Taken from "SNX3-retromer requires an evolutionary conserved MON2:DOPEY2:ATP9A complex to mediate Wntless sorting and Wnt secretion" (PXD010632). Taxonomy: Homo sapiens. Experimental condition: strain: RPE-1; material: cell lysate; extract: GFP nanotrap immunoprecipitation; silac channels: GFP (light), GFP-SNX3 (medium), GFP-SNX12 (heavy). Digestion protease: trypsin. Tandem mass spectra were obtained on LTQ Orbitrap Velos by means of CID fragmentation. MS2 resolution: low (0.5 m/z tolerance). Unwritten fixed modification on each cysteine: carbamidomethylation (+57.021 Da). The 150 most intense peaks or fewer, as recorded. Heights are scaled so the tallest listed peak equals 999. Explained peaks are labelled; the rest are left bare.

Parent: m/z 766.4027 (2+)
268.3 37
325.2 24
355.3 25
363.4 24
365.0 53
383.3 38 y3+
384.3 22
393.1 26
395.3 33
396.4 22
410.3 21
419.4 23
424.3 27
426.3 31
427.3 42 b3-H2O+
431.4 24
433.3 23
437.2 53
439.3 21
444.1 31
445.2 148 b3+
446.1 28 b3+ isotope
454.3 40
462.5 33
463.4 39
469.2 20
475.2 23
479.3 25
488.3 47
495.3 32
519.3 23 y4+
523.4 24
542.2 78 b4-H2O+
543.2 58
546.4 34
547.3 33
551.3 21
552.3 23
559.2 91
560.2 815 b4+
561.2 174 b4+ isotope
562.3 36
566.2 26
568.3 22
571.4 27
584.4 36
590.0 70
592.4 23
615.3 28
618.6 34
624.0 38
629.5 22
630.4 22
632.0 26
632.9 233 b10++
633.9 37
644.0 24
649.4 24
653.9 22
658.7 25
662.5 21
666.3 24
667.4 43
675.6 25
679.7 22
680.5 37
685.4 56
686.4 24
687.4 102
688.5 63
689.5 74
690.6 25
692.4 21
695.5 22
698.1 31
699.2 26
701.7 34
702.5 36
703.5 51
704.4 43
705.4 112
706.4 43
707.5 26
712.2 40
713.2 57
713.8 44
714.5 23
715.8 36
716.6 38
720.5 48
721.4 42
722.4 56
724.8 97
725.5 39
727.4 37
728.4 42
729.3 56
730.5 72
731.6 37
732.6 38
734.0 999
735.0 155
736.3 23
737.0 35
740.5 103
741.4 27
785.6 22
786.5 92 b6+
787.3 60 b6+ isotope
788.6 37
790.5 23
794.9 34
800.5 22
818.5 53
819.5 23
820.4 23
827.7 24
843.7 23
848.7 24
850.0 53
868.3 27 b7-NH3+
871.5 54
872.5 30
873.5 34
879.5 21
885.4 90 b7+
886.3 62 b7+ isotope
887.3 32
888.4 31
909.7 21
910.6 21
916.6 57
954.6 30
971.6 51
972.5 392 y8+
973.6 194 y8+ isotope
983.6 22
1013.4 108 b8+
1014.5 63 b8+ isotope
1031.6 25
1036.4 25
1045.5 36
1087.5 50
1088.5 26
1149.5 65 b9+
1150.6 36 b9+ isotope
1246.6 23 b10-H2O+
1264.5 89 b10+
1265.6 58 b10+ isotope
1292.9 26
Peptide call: R[+10.0083]YDDPEVQK[+8.0142]DIK[+8.0142]
Conf.: 99%
Competing matches: -
Modified residues: a heavy SILAC label on R1, a heavy SILAC label on K9 and a heavy SILAC label on K12
Theoretical neutral mass: 1530.7888 Da
Precursor error: +1.3 ppm
Share of listed intensity explained: 34%
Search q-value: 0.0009
From protein: Stress-70 protein, mitochondrial (HSPA9, P38646)
Taxon: Homo sapiens
Order not fixed by the main ion series: R1-D3, P5-E6, I11-K12